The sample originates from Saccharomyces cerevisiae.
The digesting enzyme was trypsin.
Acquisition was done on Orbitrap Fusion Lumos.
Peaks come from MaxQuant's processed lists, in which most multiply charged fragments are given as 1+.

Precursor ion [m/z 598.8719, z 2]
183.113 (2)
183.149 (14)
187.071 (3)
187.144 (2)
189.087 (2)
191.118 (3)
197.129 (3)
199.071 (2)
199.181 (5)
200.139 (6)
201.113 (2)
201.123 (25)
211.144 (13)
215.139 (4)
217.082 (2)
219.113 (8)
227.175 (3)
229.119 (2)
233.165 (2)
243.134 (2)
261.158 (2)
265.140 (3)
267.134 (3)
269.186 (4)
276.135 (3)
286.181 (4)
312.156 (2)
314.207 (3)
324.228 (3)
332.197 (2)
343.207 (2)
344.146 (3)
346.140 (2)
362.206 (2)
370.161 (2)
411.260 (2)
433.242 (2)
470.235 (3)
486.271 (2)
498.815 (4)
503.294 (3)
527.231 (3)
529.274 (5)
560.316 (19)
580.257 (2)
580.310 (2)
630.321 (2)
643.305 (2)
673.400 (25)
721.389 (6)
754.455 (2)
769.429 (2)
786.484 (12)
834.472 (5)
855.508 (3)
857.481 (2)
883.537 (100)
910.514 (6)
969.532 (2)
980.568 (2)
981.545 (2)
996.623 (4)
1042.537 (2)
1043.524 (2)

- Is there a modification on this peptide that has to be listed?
  Nope.

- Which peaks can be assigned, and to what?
  y4 503.294
y5 560.316
y6 673.400
y7 786.484
y8 883.537
y9 996.623
y9 2+ 498.815
b2 201.123
b3 314.207
b4 411.260
y4-NH3 486.271
b2-H2O 183.113
int. LP-CO 183.149
int. LL-CO 199.181
int. LP 211.144
int. LL 227.175
int. LLP 324.228

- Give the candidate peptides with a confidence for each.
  {"SLLPLLGSQLR": "high, 99%"}